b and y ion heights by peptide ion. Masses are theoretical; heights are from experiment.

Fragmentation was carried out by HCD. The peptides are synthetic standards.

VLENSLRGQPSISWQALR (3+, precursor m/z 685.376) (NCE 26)
[175.119] 3 y1+
[213.160] 26 b2+
[342.202] 4 b3+
[359.240] 3 y3+
[380.709] 1 y6++
[487.299] 7 y4+
[499.275] 8 b9++
[529.293] 21 y9++
[591.317] 3 b11++
[673.378] 11 y5+
[691.375] 2 b13++
[699.884] 4 y12++
[756.426] 6 y13++
[760.410] 30 y6+
[799.942] 9 y14++
[848.444] 3 b15++
[856.963] 32 y15++
[869.484] 2 b8+
[873.494] 9 y7+
[921.484] 100 y16++
[960.526] 5 y8+
[978.026] 18 y17++
[997.543] 18 b9+
[1057.579] 17 y9+
[1181.627] 2 b11+
[1242.659] 1 y11+
[1294.711] 1 b12+

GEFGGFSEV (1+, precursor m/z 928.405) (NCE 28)
[187.071] 19 b2+
[247.129] 27 y2+
[334.140] 28 b3+
[334.161] 29 y3+
[391.161] 31 b4+
[448.183] 82 b5+
[481.229] 27 y4+
[538.251] 20 y5+
[595.251] 100 b6+
[682.283] 45 b7+
[742.341] 56 y7+
[811.326] 32 b8+

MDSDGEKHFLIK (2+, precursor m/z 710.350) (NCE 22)
[147.113] 19 y1+
[247.075] 7 b2+
[260.197] 19 y2+
[373.281] 8 y3+
[449.134] 20 b4+
[486.287] 17 y8++
[520.349] 7 y4+
[524.214] 5 b9++
[543.801] 5 y9++
[580.756] 14 b10++
[587.317] 100 y10++
[635.198] 9 b6+
[637.298] 61 b11++
[644.830] 10 y11++
[657.408] 18 y5+
[763.293] 6 b7+
[785.503] 12 y6+
[971.567] 17 y8+
[1047.420] 8 b9+
[1160.504] 17 b10+
[1273.588] 20 b11+